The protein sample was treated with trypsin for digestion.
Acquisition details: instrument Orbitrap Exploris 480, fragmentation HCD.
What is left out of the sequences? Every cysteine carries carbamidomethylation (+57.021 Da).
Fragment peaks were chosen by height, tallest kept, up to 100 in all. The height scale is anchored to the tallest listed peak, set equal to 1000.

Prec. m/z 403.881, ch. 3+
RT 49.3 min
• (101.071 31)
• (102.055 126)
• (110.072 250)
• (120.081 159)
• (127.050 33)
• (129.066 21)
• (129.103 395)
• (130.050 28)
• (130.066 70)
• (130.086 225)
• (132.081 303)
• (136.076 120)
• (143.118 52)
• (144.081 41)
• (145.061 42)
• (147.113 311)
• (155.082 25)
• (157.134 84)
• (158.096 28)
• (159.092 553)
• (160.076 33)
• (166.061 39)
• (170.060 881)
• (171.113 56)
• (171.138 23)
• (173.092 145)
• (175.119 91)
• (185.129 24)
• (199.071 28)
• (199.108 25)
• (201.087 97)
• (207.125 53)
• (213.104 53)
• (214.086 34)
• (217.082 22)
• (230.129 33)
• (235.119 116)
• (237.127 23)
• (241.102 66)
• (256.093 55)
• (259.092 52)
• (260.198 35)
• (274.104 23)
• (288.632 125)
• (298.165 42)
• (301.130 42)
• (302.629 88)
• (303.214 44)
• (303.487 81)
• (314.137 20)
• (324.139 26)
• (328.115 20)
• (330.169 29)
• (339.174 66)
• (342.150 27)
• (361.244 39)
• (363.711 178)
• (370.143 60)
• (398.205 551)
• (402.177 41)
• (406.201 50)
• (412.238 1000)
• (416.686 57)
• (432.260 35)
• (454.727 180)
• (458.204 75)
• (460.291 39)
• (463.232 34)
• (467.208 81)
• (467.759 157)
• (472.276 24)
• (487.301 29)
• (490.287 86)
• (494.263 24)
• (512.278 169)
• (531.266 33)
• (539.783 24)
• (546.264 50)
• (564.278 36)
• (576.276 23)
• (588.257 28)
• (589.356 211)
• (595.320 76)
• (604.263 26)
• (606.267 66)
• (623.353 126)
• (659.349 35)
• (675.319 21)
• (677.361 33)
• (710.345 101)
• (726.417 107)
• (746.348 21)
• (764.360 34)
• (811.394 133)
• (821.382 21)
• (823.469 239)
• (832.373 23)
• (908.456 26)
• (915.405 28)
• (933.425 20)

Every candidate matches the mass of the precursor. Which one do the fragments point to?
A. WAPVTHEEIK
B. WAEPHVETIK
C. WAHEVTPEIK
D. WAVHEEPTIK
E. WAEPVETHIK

Selected: B, WAEPHVETIK.

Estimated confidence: 99%
Annotated peaks:
| m/z | ion |
|---|---|
| 102.06 | immonium E |
| 110.07 | immonium H |
| 129.10 | y1-H2O |
| 130.09 | y1-NH3 |
| 147.11 | y1 |
| 159.09 | immonium W |
| 173.09 | internal AE-CO |
| 201.09 | internal AE |
| 207.13 | internal PH-CO |
| 230.13 | a2 |
| 235.12 | internal PH |
| 260.20 | y2 |
| 330.17 | internal VET |
| 361.24 | y3 |
| 363.71 | y6++ |
| 398.21 | parent-NH3+++ |
| 412.24 | y7++ |
| 463.23 | internal EPHV |
| 467.76 | y8-H2O++ |
| 472.28 | y4-H2O |
| 490.29 | y4 |
| 512.28 | y9++ |
| 564.28 | internal PHVET |
| 589.36 | y5 |
| 677.36 | internal PHVETI |
| 726.42 | y6 |
| 823.47 | y7 |